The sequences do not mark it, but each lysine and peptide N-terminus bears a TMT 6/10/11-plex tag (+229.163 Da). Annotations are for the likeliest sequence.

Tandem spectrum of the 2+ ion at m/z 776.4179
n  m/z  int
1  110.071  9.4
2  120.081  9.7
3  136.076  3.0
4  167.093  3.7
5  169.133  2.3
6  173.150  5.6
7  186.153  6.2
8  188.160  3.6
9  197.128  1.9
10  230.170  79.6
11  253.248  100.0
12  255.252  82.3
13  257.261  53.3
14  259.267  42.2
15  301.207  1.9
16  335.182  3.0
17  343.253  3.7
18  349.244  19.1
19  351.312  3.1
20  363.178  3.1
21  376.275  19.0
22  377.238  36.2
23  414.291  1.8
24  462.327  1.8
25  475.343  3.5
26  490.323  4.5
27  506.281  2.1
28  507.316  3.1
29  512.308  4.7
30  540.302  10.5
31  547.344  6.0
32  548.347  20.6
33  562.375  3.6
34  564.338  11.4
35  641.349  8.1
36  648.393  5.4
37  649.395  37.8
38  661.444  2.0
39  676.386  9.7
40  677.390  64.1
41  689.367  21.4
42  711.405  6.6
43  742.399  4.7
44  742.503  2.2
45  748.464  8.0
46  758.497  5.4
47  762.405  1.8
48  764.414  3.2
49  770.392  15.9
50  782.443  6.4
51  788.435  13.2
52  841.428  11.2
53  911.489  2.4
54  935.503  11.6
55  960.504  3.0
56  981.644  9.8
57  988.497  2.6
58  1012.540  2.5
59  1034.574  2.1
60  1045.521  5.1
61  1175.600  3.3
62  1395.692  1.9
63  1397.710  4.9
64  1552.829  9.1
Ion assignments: 376.28 y1 +K | 507.32 y2 +M | 564.34 y3 +G | 711.41 y4 +F | 782.44 y5 +A | 911.49 y6 +E | 1012.54 y7 +T | 1175.60 y8 +Y | 377.24 b1 +F | 540.30 b2 +Y | 641.35 b3 +T | 770.39 b4 +E | 841.43 b5 +A | 988.50 b6 +F | 1045.52 b7 +G | 349.24 a1 | 512.31 a2 | 742.40 a4 | 960.50 a6 | 120.08 Imm-F | 136.08 Imm-Y | 230.17 cleaved tag
Proposed sequence: FYTEAFGMK [99%]
Elemental formula: C68[13C]8H112N12[15N]2O18S; Error: +0.2 ppm; Measured neutral mass: 1550.821 Da

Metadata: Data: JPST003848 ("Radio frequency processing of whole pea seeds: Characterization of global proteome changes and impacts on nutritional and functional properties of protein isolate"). Organism(s): Lathyrus oleraceus subsp. oleraceus. Conditions of this sample: material: seed protein isolate. The digestion used trypsin. Mass spectrometer used: Q Exactive.